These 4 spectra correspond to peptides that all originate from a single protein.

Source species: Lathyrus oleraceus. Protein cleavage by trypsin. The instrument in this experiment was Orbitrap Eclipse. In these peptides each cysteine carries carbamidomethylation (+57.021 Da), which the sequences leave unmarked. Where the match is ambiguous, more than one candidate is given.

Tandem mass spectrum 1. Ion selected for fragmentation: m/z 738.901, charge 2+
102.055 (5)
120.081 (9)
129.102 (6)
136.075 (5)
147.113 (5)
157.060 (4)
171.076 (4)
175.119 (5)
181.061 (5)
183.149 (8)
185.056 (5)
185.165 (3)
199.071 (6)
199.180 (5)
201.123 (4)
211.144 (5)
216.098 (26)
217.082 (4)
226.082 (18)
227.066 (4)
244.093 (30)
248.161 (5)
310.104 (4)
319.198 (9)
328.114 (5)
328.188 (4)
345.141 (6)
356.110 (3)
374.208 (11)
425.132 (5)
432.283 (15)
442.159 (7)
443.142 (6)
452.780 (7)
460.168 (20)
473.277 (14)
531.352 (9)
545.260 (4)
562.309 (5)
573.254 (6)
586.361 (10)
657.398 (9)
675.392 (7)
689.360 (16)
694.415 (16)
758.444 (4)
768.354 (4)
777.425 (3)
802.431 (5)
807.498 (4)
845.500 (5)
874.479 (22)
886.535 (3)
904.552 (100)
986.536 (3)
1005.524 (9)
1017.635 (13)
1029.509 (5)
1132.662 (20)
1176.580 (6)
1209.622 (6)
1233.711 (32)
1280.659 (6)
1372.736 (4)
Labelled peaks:
y1 147.113
y2 248.161
y3 319.198
y4 432.283
y5 531.352
y6 694.415
y7 807.498
y8 904.552
y8^2 452.780
y9 1017.635
y10 1132.662
y11 1233.711
b2 244.093
b3 345.141
b4 460.168
b5 573.254
y1-H2O 129.102
y8-H2O 886.535
b2-H2O 226.082
b2-NH3 227.066
b3-NH3 328.114
b4-H2O 442.159
b4-NH3 443.142
a2 216.098
a5 545.260
internal LP-CO 183.149
internal TD-H2O 199.071
internal LP 211.144
internal TD 217.082
internal PIY 374.208
internal PIYV 473.277
internal PIYVL 586.361
internal PIYVLA 657.398
imm(E) 102.055
imm(Y) 136.075
Candidate sequences:
1. NETDLPIYVLATK, probability 99%

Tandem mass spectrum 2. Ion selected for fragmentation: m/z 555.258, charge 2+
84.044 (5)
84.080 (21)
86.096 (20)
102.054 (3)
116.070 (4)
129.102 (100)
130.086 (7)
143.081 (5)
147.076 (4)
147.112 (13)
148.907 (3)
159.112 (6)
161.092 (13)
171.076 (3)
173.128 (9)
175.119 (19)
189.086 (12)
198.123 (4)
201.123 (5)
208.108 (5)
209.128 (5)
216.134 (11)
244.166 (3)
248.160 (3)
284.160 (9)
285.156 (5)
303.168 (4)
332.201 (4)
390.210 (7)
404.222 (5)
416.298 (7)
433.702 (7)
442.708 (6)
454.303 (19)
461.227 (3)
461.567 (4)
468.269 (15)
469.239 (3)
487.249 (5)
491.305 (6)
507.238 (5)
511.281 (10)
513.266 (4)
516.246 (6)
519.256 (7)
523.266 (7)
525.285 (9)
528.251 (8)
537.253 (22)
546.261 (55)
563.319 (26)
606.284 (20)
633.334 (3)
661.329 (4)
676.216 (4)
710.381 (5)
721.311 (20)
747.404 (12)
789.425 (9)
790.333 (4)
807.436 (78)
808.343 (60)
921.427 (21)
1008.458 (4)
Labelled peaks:
y1 175.119
y3 390.210
y4 519.256
y5 606.284
y6 721.311
y7 808.343
y8 921.427
y9 1008.458
b2 189.086
y7-H2O 790.333
b2-H2O 171.076
b3-H2O 284.160
a2 161.092
imm(E-H2O) 84.044
imm(L/I) 86.096
imm(E) 102.054
Candidate sequences:
1. TSLSDSESQR, probability 99%

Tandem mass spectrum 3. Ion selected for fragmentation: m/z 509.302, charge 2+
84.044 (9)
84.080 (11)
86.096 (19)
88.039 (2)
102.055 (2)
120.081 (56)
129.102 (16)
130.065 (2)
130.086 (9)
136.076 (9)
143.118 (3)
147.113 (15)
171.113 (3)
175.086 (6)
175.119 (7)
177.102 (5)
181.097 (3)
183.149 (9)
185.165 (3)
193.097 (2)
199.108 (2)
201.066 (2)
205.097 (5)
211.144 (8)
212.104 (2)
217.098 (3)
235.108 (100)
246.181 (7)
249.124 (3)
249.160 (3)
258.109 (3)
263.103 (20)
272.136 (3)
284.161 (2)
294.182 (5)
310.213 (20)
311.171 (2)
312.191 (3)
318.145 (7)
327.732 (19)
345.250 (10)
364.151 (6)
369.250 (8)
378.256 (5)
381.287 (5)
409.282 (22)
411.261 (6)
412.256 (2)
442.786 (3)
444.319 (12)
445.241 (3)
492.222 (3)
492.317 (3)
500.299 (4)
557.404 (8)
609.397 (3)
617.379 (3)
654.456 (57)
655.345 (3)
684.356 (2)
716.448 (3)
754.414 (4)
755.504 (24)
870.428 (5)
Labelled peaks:
y1 147.113
y2 246.181
y3 345.250
y4 444.319
y5 557.404
y6 654.456
y6^2 327.732
y7 755.504
y7^2 378.256
b2 263.103
b3 364.151
y1-H2O 129.102
y1-NH3 130.086
y7-H2O^2 369.250
y8-H2O^2 442.786
b6-H2O 655.345
b7-H2O 754.414
a1 88.039
a2 235.108
precursor-H2O^2 500.299
internal TP-CO 171.113
internal TP-H2O 181.097
internal PI-CO 183.149
internal TP 199.108
internal PI 211.144
internal FT 249.124
internal TPI-H2O 294.182
internal PIV 310.213
internal TPI 312.191
internal PIVV 409.282
internal TPIV 411.261
imm(K-NH3) 84.080
imm(L/I) 86.096
imm(F) 120.081
Candidate sequences:
1. DFTPIVVVK, probability 99%

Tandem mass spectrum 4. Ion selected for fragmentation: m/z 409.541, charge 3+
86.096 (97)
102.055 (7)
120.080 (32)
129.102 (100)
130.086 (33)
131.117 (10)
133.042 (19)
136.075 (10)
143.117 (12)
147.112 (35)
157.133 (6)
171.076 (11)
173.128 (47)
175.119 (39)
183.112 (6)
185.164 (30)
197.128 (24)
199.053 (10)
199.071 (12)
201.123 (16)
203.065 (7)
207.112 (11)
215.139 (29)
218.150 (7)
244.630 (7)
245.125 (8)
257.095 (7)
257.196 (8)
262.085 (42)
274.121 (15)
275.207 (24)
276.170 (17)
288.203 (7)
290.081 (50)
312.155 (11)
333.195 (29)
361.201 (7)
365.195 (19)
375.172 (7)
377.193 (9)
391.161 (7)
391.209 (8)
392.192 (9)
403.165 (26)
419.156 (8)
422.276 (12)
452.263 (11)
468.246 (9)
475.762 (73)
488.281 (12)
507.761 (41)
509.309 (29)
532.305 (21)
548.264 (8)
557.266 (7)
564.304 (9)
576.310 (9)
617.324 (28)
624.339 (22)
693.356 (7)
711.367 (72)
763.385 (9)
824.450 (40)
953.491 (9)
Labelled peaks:
y1 147.112
y2 275.207
y3 422.276
y4 509.309
y5 624.339
y6 711.367
y7 824.450
y8 953.491
y9^2 557.266
b2 274.121
b3 403.165
y1-H2O 129.102
y1-NH3 130.086
y2-H2O 257.196
y6-H2O 693.356
y8-H2O^2 468.246
y9-H2O^2 548.264
a3 375.172
imm(L/I) 86.096
imm(E) 102.055
imm(F) 120.080
imm(C(cam)) 133.042
Candidate sequences:
1. ICEISDSFKK, probability 99%

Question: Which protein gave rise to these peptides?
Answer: Vacuolar protein sorting-associated protein 13 VPS13 adaptor binding domain-containing protein (KIW84_042736, A0A9D4XGB1, Pisum sativum).